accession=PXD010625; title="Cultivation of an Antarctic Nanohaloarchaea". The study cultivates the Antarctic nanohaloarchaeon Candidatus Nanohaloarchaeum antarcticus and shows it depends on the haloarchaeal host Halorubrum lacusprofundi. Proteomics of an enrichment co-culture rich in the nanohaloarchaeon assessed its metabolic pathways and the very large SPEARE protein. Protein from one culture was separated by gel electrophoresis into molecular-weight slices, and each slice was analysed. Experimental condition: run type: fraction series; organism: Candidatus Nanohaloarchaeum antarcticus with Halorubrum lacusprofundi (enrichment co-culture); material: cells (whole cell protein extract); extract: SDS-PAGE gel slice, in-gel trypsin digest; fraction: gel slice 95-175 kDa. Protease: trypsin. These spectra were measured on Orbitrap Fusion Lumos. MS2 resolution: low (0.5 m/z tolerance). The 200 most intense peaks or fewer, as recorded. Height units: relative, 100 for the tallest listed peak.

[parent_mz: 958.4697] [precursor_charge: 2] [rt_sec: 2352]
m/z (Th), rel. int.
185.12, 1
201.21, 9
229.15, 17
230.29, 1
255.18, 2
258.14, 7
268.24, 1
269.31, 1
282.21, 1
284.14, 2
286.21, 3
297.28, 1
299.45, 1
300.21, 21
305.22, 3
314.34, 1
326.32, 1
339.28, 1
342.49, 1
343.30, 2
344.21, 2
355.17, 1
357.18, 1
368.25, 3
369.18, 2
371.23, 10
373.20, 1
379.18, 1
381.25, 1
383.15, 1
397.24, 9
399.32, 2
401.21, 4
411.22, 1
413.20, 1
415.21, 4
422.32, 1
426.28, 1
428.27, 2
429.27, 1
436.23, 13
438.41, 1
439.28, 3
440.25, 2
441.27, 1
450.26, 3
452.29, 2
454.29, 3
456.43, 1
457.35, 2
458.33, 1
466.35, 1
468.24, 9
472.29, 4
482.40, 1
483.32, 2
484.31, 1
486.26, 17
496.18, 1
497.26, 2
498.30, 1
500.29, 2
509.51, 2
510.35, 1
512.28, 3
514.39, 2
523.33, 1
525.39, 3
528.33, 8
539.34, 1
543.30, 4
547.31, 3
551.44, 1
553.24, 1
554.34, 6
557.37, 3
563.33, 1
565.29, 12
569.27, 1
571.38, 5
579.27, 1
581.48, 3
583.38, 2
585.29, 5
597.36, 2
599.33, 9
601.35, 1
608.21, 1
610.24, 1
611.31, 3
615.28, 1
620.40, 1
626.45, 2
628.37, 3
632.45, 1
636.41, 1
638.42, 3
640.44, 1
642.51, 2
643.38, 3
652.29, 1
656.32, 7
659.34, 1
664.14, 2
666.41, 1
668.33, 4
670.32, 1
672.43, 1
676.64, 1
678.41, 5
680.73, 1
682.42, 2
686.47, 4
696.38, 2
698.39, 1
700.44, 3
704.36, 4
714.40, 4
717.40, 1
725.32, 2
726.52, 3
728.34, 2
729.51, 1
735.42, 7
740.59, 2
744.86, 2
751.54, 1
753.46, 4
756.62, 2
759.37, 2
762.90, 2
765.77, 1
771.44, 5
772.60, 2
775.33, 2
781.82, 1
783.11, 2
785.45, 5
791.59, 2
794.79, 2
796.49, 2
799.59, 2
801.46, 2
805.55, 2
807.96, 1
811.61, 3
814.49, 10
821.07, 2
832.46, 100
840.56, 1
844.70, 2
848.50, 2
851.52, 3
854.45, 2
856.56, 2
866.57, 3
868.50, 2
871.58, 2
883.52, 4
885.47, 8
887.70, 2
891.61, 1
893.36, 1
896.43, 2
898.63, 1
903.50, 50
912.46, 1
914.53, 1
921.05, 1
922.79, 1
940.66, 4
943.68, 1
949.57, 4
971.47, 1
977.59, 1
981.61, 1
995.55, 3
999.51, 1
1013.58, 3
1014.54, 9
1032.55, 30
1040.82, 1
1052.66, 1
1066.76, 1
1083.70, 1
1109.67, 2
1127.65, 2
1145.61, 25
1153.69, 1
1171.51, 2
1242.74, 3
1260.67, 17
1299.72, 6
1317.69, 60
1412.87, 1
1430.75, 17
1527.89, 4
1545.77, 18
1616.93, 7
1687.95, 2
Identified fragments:
- y3 +GTK, 305.22
- y4 +M, 436.23
- y5 +E, 565.29
- y6 +L, 678.41
- y7 +G, 735.42
- y8 +P, 832.46
- y9 +A, 903.50
- y10 +E, 1032.55
- y11 +L, 1145.61
- y12 +D, 1260.67
- y13 +G, 1317.69
- y14 +L, 1430.75
- y15 +D, 1545.77
- y16 +A, 1616.93
- y17 +A, 1687.95
- b2 +DL, 229.15
- b3 +A, 300.21
- b4 +A, 371.23
- b5 +D, 486.26
- b6 +L, 599.33
- b7 +G, 656.32
- b8 +D, 771.44
- b10 +LE, 1013.58
- y5-H2O, 547.31
- y8-H2O, 814.49
- y9-H2O, 885.47
- y10-H2O, 1014.54
- y11-H2O, 1127.65
- y13-H2O, 1299.72
- b5-H2O, 468.24
- b6-H2O, 581.48
- b7-H2O, 638.42
- b8-H2O, 753.46
- b9-H2O, 866.57
- b10-H2O, 995.55
- a2, 201.21
- a6, 571.38
- a7, 628.37
- parent-H2O^2+, 949.57
- b8 isotope, 772.60
Possible identities: {"DLAADLGDLEAPGLEMGTK": "secure, 99%"}
Modifications: none
Theoretical neutral mass: 1914.9245 Da
Precursor error: +0.2 ppm
Share of listed intensity explained: 64%
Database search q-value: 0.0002
Precursor neutral mass: 1914.925 Da
Residues whose order the peaks leave open: D1-L2, G17-K19